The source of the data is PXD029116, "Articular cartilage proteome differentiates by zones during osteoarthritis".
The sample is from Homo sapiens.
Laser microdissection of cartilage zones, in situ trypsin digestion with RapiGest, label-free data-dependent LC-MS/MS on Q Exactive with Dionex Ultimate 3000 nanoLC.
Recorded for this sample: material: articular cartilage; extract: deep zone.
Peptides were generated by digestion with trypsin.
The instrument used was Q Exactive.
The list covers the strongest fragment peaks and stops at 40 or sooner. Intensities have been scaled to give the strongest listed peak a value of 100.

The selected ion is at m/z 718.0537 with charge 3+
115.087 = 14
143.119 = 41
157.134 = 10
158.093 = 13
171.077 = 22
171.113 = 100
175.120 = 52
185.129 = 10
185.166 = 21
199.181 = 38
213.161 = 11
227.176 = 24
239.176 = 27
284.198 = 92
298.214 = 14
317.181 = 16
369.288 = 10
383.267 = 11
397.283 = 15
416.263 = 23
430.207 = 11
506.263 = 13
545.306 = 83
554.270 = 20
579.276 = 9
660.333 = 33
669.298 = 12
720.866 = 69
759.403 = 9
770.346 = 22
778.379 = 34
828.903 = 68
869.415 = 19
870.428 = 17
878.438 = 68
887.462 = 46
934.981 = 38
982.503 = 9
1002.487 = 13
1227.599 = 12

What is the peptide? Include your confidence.
- VAIIVTDGRPQDQVN(+0.98)EVAAR | very high

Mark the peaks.
a2 = 143.119 | internal AI-CO = 157.134 | y1-NH3 = 158.093 | b2 = 171.113 | y1 = 175.120 | internal AI = 185.129 | internal IV-CO = 185.166 | internal II-CO = 199.181 | internal IV = 213.161 | internal II = 227.176 | b3 = 284.198 | internal AII = 298.214 | a4 = 369.288 | b4 = 397.283 | y4 = 416.263 | internal TDGR = 430.207 | y5 = 545.306 | y6 = 660.333 | y13²⁺ = 720.866 | y7 = 759.403 | y14²⁺ = 778.379 | y15²⁺ = 828.903 | y8-NH3 = 870.428 | y16²⁺ = 878.438 | y8 = 887.462 | y17²⁺ = 934.981 | y9 = 1002.487 | y11 = 1227.599

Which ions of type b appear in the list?
b2, b3 and b4.

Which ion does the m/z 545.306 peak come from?
It is y5 at m/z 545.306: the last 5 residues (EVAAR), charge 1+.

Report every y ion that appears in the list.
y1, y4, y5, y6, y7, y8, y9, y11, y13, y14, y15, y16 and y17.

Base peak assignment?
m/z 171.113 is assigned as b2, that is, the first 2 residues (VA), charge 1+.